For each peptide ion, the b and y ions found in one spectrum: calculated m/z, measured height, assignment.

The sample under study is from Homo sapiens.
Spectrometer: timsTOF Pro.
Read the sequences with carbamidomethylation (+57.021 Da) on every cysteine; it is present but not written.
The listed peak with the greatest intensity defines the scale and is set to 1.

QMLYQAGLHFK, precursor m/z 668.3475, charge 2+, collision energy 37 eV
373.190 → 1.000 = b3+
431.240 → 0.800 = y3+
601.346 → 0.844 = y5+
672.383 → 0.645 = y6+
800.441 → 0.911 = y7+
963.505 → 0.233 = y8+
1076.589 → 0.944 = y9+

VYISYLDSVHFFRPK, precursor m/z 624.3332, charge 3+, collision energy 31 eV
244.166 → 0.992 = y2+
263.139 → 0.937 = b2+
589.298 → 0.532 = b10++
623.341 → 1.000 = y10++
694.404 → 0.754 = y5+
704.872 → 0.929 = y11++
739.403 → 0.365 = b6+
804.930 → 0.580 = y13++
831.462 → 0.817 = y6+
886.462 → 0.444 = y14++
930.531 → 0.556 = y7+
1132.590 → 0.889 = y9+

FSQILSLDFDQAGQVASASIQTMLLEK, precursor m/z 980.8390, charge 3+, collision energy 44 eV
276.155 → 0.614 = y2+
363.166 → 0.430 = b3+
389.239 → 0.676 = y3+
476.250 → 0.764 = b4+
502.324 → 0.439 = y4+
589.334 → 0.553 = b5+
633.364 → 0.500 = y5+
676.366 → 0.728 = b6+
734.412 → 0.614 = y6+
759.913 → 1.000 = y14++
789.451 → 0.632 = b7+
862.470 → 0.474 = y7+
904.477 → 0.097 = b8+
975.554 → 0.527 = y8+
1062.586 → 0.685 = y9+
1133.623 → 0.553 = y10+
1166.573 → 0.412 = b10+
1220.656 → 0.263 = y11+
1291.693 → 0.263 = y12+
1390.761 → 0.421 = y13+
1422.690 → 0.790 = b13+
1550.749 → 0.307 = b14+

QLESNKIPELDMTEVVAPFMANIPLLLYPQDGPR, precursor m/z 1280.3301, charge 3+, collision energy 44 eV
669.331 → 0.369 = y6+
748.417 → 1.000 = y13++
783.936 → 0.606 = y14++
813.446 → 0.312 = b7+
832.395 → 0.992 = y7+
913.964 → 0.942 = b16++
945.479 → 0.443 = y8+
1007.035 → 0.459 = y18++
1058.563 → 0.713 = y9+
1172.582 → 0.795 = b21++
1268.700 → 0.606 = y11+
1286.145 → 0.935 = b23++

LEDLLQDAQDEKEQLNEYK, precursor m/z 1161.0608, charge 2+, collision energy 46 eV
439.219 → 1.000 = y3+
471.245 → 0.859 = b4+
553.262 → 0.910 = y4+
666.346 → 0.513 = y5+
898.452 → 0.449 = b8+
1141.537 → 0.782 = b10+

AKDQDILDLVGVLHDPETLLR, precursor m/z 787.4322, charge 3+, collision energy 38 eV
443.225 → 0.516 = b4+
490.762 → 0.936 = y8++
547.304 → 0.559 = y9++
558.252 → 0.409 = b5+
584.814 → 0.457 = b11++
625.349 → 1.000 = y11++
671.336 → 0.468 = b6+
674.883 → 0.726 = y12++
728.430 → 0.263 = y6+
731.425 → 0.048 = y13++
784.420 → 0.269 = b7+
816.933 → 0.065 = b15++
843.457 → 0.591 = y7+
845.480 → 0.344 = y15++
899.447 → 0.785 = b8+
902.022 → 0.462 = y16++
929.981 → 0.242 = b17++
959.536 → 0.393 = y17++
980.505 → 0.296 = b18++
980.516 → 0.683 = y8+
1012.531 → 0.430 = b9+
1023.565 → 0.301 = y18++
1081.079 → 0.521 = y19++
1168.621 → 0.430 = b11+
1249.690 → 0.210 = y11+
1348.758 → 0.226 = y12+

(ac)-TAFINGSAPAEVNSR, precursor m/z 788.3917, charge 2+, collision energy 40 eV
362.171 → 1.000 = b3+
475.255 → 0.514 = b4+
972.479 → 0.613 = b10+
1101.521 → 0.558 = b11+
1101.528 → 0.652 = y11+
1214.612 → 0.354 = y12+
1361.681 → 0.210 = y13+

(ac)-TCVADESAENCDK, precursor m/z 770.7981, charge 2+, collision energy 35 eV
403.165 → 0.706 = b3+
422.170 → 0.678 = y3+
536.213 → 0.510 = y4+
589.229 → 0.581 = b5+
665.256 → 1.000 = y5+
718.271 → 0.427 = b6+
736.293 → 0.063 = y6+
805.303 → 0.713 = b7+
823.325 → 0.720 = y7+
952.368 → 0.308 = y8+
1005.383 → 0.413 = b9+
1067.395 → 0.769 = y9+
1138.432 → 0.930 = y10+
1237.500 → 0.455 = y11+

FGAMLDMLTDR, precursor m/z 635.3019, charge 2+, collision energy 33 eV
205.097 → 0.274 = b2+
276.134 → 0.625 = b3+
391.194 → 0.238 = y3+
407.175 → 0.655 = b4+
504.278 → 0.417 = y4+
635.286 → 0.893 = b6+
635.318 → 0.744 = y5+
750.345 → 1.000 = y6+
863.429 → 0.708 = y7+
994.470 → 0.702 = y8+
1065.507 → 0.726 = y9+
1122.528 → 0.447 = y10+

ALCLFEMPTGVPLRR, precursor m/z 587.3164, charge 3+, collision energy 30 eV
448.277 → 0.573 = y8++
458.243 → 0.702 = b4+
513.797 → 0.395 = y9++
541.357 → 0.688 = y4+
578.319 → 0.697 = y10++
605.312 → 0.335 = b5+
651.853 → 1.000 = y11++
708.395 → 0.532 = y12++
788.410 → 0.353 = y13++
844.952 → 0.532 = y14++
895.547 → 0.165 = y8+
1026.588 → 0.422 = y9+
1302.699 → 0.106 = y11+

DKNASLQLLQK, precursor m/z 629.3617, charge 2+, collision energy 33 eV
244.129 → 0.297 = b2+
358.172 → 0.383 = b3+
429.209 → 0.547 = b4+
501.340 → 0.375 = y4+
516.241 → 0.742 = b5+
629.325 → 0.422 = b6+
629.398 → 0.711 = y5+
742.482 → 0.758 = y6+
757.384 → 0.398 = b7+
829.514 → 0.492 = y7+
870.468 → 0.680 = b8+
900.551 → 1.000 = y8+
983.552 → 0.570 = b9+
1014.594 → 0.547 = y9+
1111.611 → 0.719 = b10+

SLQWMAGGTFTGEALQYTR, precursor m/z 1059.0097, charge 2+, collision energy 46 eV
329.182 → 1.000 = b3+
439.230 → 0.603 = y3+
515.261 → 0.888 = b4+
567.289 → 0.640 = y4+
646.302 → 0.609 = b5+
680.373 → 0.416 = y5+
717.339 → 0.633 = b6+
751.410 → 0.950 = y6+
774.360 → 0.683 = b7+
831.382 → 0.286 = b8+
880.452 → 0.708 = y7+
932.429 → 0.304 = b9+
937.474 → 0.708 = y8+
1038.521 → 0.708 = y9+
1180.546 → 0.205 = b11+
1185.590 → 0.385 = y10+
1237.567 → 0.559 = b12+
1286.638 → 0.466 = y11+
1343.659 → 0.478 = y12+
1366.610 → 0.379 = b13+
1400.680 → 0.745 = y13+
1471.718 → 0.323 = y14+
1602.758 → 0.422 = y15+